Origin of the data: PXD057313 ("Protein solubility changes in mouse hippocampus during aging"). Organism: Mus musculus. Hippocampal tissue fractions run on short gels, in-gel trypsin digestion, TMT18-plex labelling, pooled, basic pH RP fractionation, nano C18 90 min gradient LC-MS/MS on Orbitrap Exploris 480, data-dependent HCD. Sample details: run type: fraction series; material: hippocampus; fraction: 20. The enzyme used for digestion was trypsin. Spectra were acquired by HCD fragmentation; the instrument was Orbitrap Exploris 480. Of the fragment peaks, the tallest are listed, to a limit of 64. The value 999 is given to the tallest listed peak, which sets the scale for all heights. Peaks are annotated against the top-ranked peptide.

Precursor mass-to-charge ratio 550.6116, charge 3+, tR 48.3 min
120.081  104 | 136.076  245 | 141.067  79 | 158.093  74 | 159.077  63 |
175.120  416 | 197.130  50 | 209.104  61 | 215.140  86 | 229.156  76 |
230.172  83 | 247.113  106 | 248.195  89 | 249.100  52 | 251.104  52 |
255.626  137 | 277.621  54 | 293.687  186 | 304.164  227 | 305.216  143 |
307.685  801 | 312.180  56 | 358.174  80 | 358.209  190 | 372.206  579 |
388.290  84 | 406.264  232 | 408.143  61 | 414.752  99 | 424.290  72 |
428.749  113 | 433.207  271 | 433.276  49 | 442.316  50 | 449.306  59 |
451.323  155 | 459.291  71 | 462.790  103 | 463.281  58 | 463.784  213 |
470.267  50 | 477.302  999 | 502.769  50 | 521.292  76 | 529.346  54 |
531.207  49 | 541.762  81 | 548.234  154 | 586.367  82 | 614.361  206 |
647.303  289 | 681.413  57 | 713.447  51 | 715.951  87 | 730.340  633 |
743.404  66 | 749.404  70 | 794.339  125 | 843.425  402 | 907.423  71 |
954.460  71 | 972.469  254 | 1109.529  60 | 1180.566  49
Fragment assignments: y1-NH3 at 158.09, y1 at 175.12, int AH at 209.10, int M[+15.9949]V at 247.11, y2 at 304.16, cleaved tag at 305.22, b3²⁺ at 307.69, b4²⁺ at 372.21, b1 at 406.26, b5²⁺ at 428.75, y3 at 433.21, a2 at 449.31, b2-H2O at 459.29, b2 at 477.30, y4-NH3 at 531.21, y4 at 548.23, a3 at 586.37, b3 at 614.36, y5 at 647.30, y6-CH4SO at 730.34, b4 at 743.40, y6 at 794.34, y7-CH4SO at 843.43, y7 at 907.42, y8-CH4SO at 972.47, y9-CH4SO at 1109.53, y10-CH4SO at 1180.57
Shortlist:
* [+304.2071]-TAHEIM[+15.9949]VDEER: 99%
Mods: a TMTpro tag on the N-terminus and oxidation on M6
Theoretical neutral mass: 1648.8051 Da
Bonds covered: 10 of 10
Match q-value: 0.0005
Protein match: Large ribosomal subunit protein uL1m (Mrpl1, Q99N96)
Residues: 244-254
Organism: Mus musculus